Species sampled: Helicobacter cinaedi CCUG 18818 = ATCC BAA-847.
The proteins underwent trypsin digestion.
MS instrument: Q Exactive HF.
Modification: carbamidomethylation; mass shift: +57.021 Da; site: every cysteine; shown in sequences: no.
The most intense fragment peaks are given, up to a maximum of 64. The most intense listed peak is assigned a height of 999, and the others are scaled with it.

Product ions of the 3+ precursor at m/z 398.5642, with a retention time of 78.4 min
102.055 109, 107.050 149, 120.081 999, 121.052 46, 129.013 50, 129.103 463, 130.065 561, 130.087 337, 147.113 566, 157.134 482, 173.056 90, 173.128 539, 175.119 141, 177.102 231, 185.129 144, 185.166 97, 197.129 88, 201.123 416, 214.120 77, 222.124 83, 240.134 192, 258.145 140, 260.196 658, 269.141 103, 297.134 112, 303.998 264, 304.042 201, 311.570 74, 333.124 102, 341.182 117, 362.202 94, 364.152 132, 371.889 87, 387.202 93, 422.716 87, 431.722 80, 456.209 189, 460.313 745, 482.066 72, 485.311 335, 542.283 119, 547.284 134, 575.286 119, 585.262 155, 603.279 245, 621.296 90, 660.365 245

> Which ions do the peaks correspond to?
{"147.113": "y1", "260.196": "y2", "460.313": "y4", "258.145": "b2", "129.103": "y1-H2O", "130.087": "y1-NH3", "240.134": "b2-H2O", "341.182": "b3-H2O", "456.209": "b4-H2O", "603.279": "b5-H2O", "102.055": "a1", "173.128": "IS-CO internal", "201.123": "IS internal", "364.152": "TDF internal", "120.081": "imm(F)"}

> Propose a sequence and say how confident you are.
EKTDFISIIK, probability 0.99

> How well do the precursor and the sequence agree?
Calculation gives m/z 398.5641, hence an error of +0.4 ppm.

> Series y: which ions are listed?
y1, y2 and y4.

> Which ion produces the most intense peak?
Assignment for m/z 120.081: imm(F), i.e. the immonium ion of phenylalanine.